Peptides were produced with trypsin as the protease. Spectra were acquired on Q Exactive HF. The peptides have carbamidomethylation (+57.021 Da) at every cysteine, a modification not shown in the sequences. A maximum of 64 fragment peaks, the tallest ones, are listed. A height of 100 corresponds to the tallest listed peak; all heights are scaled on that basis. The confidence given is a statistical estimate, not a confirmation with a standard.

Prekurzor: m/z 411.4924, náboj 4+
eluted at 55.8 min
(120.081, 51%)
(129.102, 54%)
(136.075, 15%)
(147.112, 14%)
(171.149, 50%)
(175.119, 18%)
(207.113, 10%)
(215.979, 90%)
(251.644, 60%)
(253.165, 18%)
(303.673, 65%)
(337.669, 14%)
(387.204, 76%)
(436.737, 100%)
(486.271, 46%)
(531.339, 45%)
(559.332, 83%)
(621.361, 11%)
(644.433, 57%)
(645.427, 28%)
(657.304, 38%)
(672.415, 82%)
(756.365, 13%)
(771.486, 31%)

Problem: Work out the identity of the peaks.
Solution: 175.119 y1 +R, 251.644 y4^2 +RNG, 337.669 y6^2 +GD, 387.204 y7^2 +V, 436.737 y8^2 +V, 486.271 y9^2 +V, 559.332 b5, 672.415 b6 +L, 771.486 b7 +V, 657.304 y6-NH3, 756.365 y7-NH3, 253.165 b2-NH3, 531.339 a5, 120.081 F immonium

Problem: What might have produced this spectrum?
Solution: LRFAALVVVGDRNGR, probability 99%